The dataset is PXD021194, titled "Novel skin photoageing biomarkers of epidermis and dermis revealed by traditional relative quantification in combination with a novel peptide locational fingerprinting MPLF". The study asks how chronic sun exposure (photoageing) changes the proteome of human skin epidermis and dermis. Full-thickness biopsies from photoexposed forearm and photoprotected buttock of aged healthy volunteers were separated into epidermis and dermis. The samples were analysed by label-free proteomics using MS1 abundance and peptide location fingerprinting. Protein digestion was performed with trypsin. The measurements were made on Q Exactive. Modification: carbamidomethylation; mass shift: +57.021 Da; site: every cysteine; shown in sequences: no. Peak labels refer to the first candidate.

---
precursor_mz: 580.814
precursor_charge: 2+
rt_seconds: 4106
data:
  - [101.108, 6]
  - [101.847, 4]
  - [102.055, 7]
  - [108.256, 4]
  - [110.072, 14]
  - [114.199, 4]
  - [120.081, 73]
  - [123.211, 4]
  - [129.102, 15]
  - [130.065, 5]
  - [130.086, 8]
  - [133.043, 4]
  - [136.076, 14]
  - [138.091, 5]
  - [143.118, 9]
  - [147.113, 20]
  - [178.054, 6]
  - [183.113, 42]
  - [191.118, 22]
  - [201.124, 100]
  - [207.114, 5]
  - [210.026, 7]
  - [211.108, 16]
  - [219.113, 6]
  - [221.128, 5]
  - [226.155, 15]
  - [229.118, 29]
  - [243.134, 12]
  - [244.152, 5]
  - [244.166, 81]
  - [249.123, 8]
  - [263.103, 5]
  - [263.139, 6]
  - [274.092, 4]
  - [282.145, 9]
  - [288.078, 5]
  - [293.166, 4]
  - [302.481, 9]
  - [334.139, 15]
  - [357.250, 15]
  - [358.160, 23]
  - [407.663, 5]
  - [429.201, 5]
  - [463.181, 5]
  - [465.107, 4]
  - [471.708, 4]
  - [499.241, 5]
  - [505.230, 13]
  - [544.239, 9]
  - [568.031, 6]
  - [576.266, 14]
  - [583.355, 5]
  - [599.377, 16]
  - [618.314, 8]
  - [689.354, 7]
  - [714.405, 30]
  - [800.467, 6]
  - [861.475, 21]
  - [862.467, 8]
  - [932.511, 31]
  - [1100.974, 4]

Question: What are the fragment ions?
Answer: 201.124 [a2] | 244.166 [y2] | 120.081 [imm(F)] | 932.511 [y8] | 714.405 [y6] | 229.118 [b2] | 358.160 [internal-DLE] | 191.118 [internal-AF-CO] | 861.475 [y7] | 147.113 [y1] | 211.108 [b2-H2O] | 599.377 [y5] | 129.102 [y1-H2O] | 334.139 [internal-AFD] | 226.155 [y2-H2O] | 357.250 [y3] | 505.230 [internal-FDLE] | 243.134 [internal-LE] | 544.239 [b5-H2O] | 282.145 [b3-H2O] | 130.086 [y1-NH3] | 102.055 [a1] | 219.113 [internal-AF] | 101.108 [imm(K)] | 263.103 [internal-FD]

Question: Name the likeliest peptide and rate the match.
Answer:
  EVAFDLEIPK: 0.99

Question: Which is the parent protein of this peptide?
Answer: Inter-alpha-trypsin inhibitor heavy chain H1 (ITIH1, P19827), residues 84 to 93.